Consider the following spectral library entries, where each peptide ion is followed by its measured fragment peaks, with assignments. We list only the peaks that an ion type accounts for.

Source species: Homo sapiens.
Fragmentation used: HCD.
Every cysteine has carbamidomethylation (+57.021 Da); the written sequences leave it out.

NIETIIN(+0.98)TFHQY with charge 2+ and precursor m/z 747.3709
peak 102.056 0.03 <imm. E>
peak 110.072 0.05 <imm. H>
peak 120.082 0.04 <imm. F>
peak 136.077 0.05 <imm. Y>
peak 187.145 0.02 <int(TI-CO)>
peak 200.141 1.00 <a2>
peak 201.125 0.03 <int(IN(+0.98)-CO)>
peak 211.109 0.04 <b2-NH3>
peak 213.088 0.06 <int(ET-H2O)>
peak 215.140 0.04 <int(TI)>
peak 228.136 0.48 <b2>
peak 229.119 0.02 <int(IN(+0.98))>
peak 231.099 0.04 <int(ET)>
peak 243.135 0.03 <int(IE)>
peak 266.127 0.05 <int(HQ)>
peak 285.136 0.03 <int(FH)>
peak 292.131 0.03 <y2-H2O>
peak 293.114 0.03 <y2-NH3>
peak 310.141 0.03 <y2>
peak 326.173 0.07 <int(IET-H2O)>
peak 339.168 0.01 <b3-H2O>
peak 340.152 0.03 <b3-NH3>
peak 344.183 0.05 <int(IET)>
peak 357.179 0.17 <b3>
peak 386.184 0.01 <int(TFH)>
peak 413.197 0.04 <int(FHQ)>
peak 440.217 0.26 <b4-H2O>
peak 447.201 0.22 <y3>
peak 458.227 0.12 <b4>
peak 501.213 0.08 <int(N(+0.98)TFH)>
peak 514.241 0.01 <int(TFHQ)>
peak 553.301 0.09 <b5-H2O>
peak 594.272 0.07 <y4>
peak 695.320 0.15 <y5>
peak 792.337 0.01 <y6-H2O>
peak 793.320 0.03 <y6-NH3>
peak 810.347 0.33 <y6>
peak 905.418 0.02 <y7-H2O>
peak 906.407 0.02 <y7-NH3>
peak 923.432 0.37 <y7>
peak 1036.515 0.10 <y8>
peak 1120.538 0.01 <y9-NH3>
peak 1137.562 0.16 <y9>
peak 1248.597 0.07 <y10-H2O>
peak 1266.606 0.19 <y10>
Match probability: 99%